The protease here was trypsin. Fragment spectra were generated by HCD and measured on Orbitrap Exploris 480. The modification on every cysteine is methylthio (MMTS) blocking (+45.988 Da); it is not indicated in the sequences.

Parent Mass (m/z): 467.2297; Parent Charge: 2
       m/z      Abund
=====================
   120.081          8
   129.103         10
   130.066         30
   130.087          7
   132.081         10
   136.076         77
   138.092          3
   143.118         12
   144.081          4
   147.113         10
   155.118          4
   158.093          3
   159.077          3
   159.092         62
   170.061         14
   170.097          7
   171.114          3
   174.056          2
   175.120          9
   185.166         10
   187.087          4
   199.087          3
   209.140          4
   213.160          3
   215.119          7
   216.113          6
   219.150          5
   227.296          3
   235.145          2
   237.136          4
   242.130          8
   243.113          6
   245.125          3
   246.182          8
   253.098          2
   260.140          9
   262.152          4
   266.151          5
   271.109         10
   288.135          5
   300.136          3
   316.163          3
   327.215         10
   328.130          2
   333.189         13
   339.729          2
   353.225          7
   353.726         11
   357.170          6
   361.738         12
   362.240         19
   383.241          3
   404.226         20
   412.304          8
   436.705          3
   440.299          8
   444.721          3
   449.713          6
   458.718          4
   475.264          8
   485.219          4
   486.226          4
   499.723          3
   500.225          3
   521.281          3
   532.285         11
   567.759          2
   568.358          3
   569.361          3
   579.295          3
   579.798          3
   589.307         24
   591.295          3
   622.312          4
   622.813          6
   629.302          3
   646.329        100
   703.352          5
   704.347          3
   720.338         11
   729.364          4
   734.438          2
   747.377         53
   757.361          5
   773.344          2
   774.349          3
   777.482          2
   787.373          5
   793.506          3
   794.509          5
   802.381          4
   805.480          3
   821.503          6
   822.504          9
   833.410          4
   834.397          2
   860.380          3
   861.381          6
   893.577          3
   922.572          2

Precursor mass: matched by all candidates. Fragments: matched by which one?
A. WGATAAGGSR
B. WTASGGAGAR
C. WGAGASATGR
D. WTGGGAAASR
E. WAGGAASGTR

The answer is D. Matches (b and y ions) = 3 for A, 4 for B, 4 for C, 10 for D and 3 for E.

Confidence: 0.99
Labelled peaks: {"y1-NH3+": 158.093, "immonium W": 159.092, "y1+": 175.120, "y2-NH3+": 245.125, "a2+": 260.140, "y2+": 262.152, "b2+": 288.135, "y3-NH3+": 316.163, "y3+": 333.189, "y4+": 404.226, "parent-NH3++": 458.718, "y5+": 475.264, "y6+": 532.285, "y7+": 589.307, "y8-NH3+": 629.302, "y8+": 646.329, "y9-H2O+": 729.364, "y9+": 747.377}